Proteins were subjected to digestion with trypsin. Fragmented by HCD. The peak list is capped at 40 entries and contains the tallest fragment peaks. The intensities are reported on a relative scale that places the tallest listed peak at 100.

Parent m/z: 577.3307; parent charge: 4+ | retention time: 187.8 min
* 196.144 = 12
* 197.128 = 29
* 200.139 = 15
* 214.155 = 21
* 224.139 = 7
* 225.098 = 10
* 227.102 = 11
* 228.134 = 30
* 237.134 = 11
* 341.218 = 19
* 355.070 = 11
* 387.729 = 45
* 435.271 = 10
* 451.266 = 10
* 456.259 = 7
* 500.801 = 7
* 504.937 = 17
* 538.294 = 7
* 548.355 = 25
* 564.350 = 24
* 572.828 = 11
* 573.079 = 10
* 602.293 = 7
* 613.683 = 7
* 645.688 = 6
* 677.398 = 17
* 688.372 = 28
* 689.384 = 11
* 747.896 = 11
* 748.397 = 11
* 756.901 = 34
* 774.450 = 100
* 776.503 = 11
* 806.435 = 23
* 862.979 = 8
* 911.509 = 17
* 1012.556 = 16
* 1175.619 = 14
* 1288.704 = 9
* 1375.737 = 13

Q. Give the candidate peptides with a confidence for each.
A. QLLNLIVHSLYTHPEIFLR [very strong, 99%]

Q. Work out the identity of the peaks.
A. 200.139 internal-LN-CO; 214.155 a2; 224.139 b2-H2O; 225.098 internal-HS; 227.102 internal-PE; 228.134 internal-LN; 237.134 internal-VH; 341.218 internal-LLN; 387.729 y6++; 435.271 y3; 451.266 b4-H2O; 456.259 y7++; 500.801 b9-H2O++; 504.937 y12+++; 548.355 y4; 564.350 b5-H2O; 572.828 prec-H2O++++; 573.079 prec-NH3++++; 677.398 y5; 688.372 y11++; 747.896 y12-H2O++; 748.397 y12-H2O++ M+1; 756.901 y12++; 774.450 y6; 776.503 b7-H2O; 806.435 y13++; 862.979 y14++; 911.509 y7; 1012.556 y8; 1175.619 y9; 1288.704 y10; 1375.737 y11